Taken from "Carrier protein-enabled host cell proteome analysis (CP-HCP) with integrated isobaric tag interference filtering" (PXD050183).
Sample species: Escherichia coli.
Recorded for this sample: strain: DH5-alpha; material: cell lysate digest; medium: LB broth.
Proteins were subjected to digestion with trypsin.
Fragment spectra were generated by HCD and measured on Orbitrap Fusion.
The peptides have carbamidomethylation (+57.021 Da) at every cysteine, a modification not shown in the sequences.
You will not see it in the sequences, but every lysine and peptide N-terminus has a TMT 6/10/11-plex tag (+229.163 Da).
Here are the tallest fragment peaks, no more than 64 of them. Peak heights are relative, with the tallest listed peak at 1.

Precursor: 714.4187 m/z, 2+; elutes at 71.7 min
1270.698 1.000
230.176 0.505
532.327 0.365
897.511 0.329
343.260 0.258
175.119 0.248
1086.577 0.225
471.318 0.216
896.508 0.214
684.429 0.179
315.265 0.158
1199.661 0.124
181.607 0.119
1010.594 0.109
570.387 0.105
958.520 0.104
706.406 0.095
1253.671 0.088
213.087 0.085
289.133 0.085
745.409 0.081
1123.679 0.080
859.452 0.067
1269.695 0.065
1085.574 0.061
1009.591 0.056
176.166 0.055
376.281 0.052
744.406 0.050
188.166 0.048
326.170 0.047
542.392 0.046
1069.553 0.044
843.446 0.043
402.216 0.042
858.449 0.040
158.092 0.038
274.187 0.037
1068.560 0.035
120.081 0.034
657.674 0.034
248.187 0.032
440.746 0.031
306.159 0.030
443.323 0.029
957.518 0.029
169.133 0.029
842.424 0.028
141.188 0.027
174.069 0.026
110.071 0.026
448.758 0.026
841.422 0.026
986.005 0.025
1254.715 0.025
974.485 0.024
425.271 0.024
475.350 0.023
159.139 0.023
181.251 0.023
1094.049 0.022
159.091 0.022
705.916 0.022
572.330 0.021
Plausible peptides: {"IQVNPDILMR": 0.99}
Molecular formula: C60[13C]4H111N16[15N]O17S
Calculated monoisotopic mass: 1426.8169 Da
Share of listed intensity explained: 38%
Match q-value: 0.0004
Protein match: cAMP-activated global transcriptional regulator CRP (crp, P0ACK0)
Location: 107-116
Organism: Escherichia coli
Observed mass: 1426.823 Da
Cleavage: one end was not made by the enzyme
Peaks accounted for: y4 at 532.327 | b1 at 343.260 | y1 at 175.119 | b2 at 471.318 | b6 at 896.508 | b4 at 684.429 | a1 at 315.265 | b3 at 570.387 | y2-NH3 at 289.133 | y9 at 1085.574 | b7 at 1009.591 | y6 at 744.406 | internal-PDI at 326.170 | a3 at 542.392 | y3-NH3 at 402.216 | y7 at 858.449 | y1-NH3 at 158.092 | y9-NH3 at 1068.560 | y2 at 306.159 | a2 at 443.323 | y8 at 957.518 | y7-NH3 at 841.422